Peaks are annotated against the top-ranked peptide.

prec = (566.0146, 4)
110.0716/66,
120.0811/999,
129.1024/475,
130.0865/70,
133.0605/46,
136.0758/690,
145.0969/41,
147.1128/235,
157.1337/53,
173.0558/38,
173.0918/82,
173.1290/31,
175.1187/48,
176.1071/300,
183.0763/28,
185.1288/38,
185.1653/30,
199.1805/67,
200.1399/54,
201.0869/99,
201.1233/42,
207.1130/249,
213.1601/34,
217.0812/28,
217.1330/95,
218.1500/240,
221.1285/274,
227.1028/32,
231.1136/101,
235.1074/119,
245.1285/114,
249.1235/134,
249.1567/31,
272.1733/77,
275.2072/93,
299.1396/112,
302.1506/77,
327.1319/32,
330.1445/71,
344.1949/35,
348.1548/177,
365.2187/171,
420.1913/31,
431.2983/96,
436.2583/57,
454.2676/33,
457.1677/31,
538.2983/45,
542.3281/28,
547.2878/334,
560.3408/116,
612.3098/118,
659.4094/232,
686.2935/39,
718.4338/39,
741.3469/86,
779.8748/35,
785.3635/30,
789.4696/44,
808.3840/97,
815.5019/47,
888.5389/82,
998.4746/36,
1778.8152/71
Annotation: y1 +K (147.1128) | y2 +K (275.2072) | y4 +GV (431.2983) | y5 +E (560.3408) | y6 +V (659.4094) | y8 +GV (815.5019) | y17++ (779.8748) | y18++ +G (808.3840) | y19 +Y (1778.8152) | b2 +FT (249.1235) | y1-H2O (129.1024) | y1-NH3 (130.0865) | y5-H2O (542.3281) | b2-H2O (231.1136) | b3-H2O (302.1506) | a2 (221.1285) | int(TA-CO) (145.0969) | int(GD) (173.0558) | int(TA) (173.0918) | int(AY-CO) (207.1130) | int(AY) (235.1074) | int(YY-CO) (299.1396) | int(YY) (327.1319) | immonium F (120.0811) | immonium Y (136.0758)
Rank 1: FTAYYGGTGSD[-18.0106]GGDDGVVEGVKK (10%); else FTAYYGGTGSDGGD[-18.0106]DGVVEGVKK (10%); else FTAYYGGTGSDGGDD[-18.0106]GVVEGVKK (5%); else FTAYYGGTGS[-18.0106]DGGDDGVVEGVKK (5%)
Neutral mass: 2260.029 Da

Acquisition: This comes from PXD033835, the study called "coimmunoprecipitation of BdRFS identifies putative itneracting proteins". The sample derives from Brachypodium distachyon. Experimental condition: material: leaf; health: healthy; extract: co-immunoprecipitation eluate, in-gel trypsin digest. The digesting enzyme was trypsin. Acquisition instrument: Q Exactive HF. Fragment m/z values are singly charged equivalents where a charge could be assigned, and as recorded otherwise.